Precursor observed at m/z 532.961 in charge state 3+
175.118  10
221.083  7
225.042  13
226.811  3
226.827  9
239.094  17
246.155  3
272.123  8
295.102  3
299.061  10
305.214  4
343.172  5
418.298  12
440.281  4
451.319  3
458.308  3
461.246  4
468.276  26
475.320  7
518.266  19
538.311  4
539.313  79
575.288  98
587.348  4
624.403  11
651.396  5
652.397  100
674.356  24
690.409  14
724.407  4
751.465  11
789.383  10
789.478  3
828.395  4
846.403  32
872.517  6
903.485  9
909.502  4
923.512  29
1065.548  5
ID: [+304.2071]-YALVGDVGGTNAR (0.99)
Calculated monoisotopic mass: 1595.8592 Da | Backbone bonds with an ion: 11 of 12
Fragment matches: 175.118 y1 | 246.155 y2 | 461.246 y4 | 518.266 y5 | 575.288 y6 | 674.356 y7 | 789.383 y8 | 846.403 y9 | 468.276 b1 | 539.313 b2 | 652.397 b3 | 751.465 b4 | 923.512 b6 | 343.172 y3-NH3 | 828.395 y9-H2O | 440.281 a1 | 624.403 a3 | 272.123 int(VGD) | 305.214 tag ion

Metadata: The proteins underwent trypsin digestion. The experiment used Orbitrap Fusion Lumos as its mass spectrometer.